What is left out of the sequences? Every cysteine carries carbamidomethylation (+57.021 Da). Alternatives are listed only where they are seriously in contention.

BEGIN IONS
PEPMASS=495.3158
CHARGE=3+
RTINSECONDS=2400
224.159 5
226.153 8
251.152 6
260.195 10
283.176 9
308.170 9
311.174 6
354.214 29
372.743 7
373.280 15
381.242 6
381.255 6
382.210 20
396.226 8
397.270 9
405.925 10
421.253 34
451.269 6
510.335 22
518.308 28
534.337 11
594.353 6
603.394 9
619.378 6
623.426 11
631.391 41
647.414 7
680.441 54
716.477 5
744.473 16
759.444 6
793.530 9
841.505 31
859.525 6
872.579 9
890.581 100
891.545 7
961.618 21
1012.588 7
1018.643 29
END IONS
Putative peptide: VLGPVGAPIGLHLIK
Match probability: 0.99
Alternatives: none
Molecular formula: C71H122N18O16
Theoretical neutral mass: 1482.9286 Da
Matched intensity: 63%
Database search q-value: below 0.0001
Taxon: Caulobacter vibrioides
Observed mass: 1482.926 Da
Residues the ladder does not order: V1-V5, I14-K15
Fragment annotation: {"y2": 260.195, "y3": 373.280, "y4": 510.335, "y5": 623.426, "y6": 680.441, "y7": 793.530, "y7^2+": 397.270, "y8": 890.581, "y9": 961.618, "y10": 1018.643, "b7": 594.353, "int. LH": 251.152, "int. GLH": 308.170, "int. IGLH": 421.253, "int. PIGLH": 518.308, "int. PIGLHL": 631.391}

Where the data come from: In terms of species, the sample is from Caulobacter vibrioides NA1000. Recorded for this sample: strain: NA1000; material: whole cells. The protein sample was treated with trypsin for digestion. Instrument | timsTOF Pro.